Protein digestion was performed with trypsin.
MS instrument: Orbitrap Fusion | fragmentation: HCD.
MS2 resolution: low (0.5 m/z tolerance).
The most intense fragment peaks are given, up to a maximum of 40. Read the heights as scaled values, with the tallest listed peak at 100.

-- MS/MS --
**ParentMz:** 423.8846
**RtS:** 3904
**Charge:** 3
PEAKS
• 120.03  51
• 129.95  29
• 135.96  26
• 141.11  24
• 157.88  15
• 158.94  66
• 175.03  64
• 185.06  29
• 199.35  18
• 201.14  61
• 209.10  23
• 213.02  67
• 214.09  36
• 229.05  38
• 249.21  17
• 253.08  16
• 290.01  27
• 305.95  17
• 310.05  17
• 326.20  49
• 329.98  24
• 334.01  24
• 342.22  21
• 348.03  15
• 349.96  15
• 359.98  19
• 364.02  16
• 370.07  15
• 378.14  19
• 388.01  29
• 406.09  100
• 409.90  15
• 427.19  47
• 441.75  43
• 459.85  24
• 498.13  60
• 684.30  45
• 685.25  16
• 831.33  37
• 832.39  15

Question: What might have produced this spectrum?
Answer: PDIIFWAHDR
Estimated probability: 0.99

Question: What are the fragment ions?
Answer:
m/z 120.03: imm F
m/z 158.94: imm W
m/z 175.03: y1
m/z 185.06: a2
m/z 213.02: b2
m/z 229.05: y5^3
m/z 290.01: y2
m/z 326.20: b3
m/z 427.19: y3
m/z 498.13: y4
m/z 684.30: y5
m/z 685.25: y5 iso1
m/z 831.33: y6
m/z 832.39: y6 iso1

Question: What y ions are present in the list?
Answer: y1, y2, y3, y4, y5 and y6.

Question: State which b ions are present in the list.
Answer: b2 and b3.